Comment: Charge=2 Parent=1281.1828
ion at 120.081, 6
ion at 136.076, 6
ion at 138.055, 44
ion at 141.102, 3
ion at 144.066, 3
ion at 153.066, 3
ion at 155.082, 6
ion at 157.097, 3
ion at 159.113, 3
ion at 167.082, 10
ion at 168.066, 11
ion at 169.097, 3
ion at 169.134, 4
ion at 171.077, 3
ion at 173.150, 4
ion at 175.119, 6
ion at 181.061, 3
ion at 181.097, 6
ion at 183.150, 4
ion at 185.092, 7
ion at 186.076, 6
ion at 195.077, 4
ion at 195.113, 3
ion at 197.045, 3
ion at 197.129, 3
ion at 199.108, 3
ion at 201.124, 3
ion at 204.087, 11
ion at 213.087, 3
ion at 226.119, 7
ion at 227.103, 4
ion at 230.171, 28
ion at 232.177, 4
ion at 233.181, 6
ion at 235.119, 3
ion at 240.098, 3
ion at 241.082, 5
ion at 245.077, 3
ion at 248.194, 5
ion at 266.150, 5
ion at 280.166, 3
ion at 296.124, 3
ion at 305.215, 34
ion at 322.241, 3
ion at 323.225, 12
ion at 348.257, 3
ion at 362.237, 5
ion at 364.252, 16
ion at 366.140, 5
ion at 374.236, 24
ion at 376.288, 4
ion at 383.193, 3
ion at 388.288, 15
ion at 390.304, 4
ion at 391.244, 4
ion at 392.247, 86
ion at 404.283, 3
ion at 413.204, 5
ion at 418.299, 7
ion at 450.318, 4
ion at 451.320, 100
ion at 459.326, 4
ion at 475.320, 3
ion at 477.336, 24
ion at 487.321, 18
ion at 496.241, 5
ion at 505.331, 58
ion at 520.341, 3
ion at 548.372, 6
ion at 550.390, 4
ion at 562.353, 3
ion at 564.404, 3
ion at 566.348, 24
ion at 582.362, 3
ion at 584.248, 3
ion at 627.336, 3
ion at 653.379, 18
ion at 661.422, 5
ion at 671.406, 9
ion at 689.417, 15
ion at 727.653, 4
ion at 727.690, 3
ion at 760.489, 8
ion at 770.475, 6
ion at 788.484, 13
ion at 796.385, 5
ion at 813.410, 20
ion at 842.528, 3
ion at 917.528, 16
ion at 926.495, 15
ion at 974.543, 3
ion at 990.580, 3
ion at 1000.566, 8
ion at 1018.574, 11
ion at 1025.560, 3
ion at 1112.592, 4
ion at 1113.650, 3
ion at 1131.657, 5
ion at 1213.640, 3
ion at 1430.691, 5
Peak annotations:
  451.320 y1 +K[TMTpro]
  566.348 y2 +D
  653.379 y3 +S
  813.410 y4 +C[Carbamidomethyl]
  926.495 y5 +I
  1025.560 y6 +V
  1112.592 y7 +S
  1213.640 y8 +T
  1430.691 y10 +GC[Carbamidomethyl]
  392.247 b1 +[TMTpro]-S
  505.331 b2 +L
  689.417 b4 +PS
  788.484 b5 +V
  917.528 b6 +E
  1018.574 b7 +T
  1131.657 b8 +L
  796.385 y4-17
  487.321 b2-18
  671.406 b4-18
  770.475 b5-18
  1000.566 b7-18
  1113.650 b8-18
  364.252 a1
  477.336 a2
  661.422 a4
  760.489 a5
  990.580 a7
  157.097 PS-28 internal
  167.082 PS-18 internal
  185.092 PS internal
  413.204 PSVE internal
  627.336 PSVETL internal
  305.215 tag ion
Candidate sequences:
1. [TMTpro]-SLPSVETLGC[Carbamidomethyl]TSVIC[Carbamidomethyl]SDK[TMTpro] [0.99]
Theoretical neutral mass: 2560.3374 Da
Mass error: +5.3 ppm
Share of listed intensity explained: 60%
Backbone bonds with an ion: 15 of 17
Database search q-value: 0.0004
Measured neutral mass: 2560.351 Da
Stretches of unproven order: P3-S4, G9-C10

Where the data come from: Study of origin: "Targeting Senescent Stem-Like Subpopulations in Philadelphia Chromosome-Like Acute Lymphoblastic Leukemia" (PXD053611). Sample organism: Mus musculus. Sample details: run type: fraction series; material: leukemia cells from xenograft; health: CRLF2-rearranged Ph-like B-cell acute lymphoblastic leukemia; treatment: ruxolitinib in vivo; extract: TiO2 phosphopeptide enrichment; mixed channels: ruxolitinib 0, 3, 7, 28, 56 days in two xenograft models; fraction: 12. Peptides were produced with trypsin as the protease. Acquisition details: instrument Q Exactive HF, fragmentation HCD.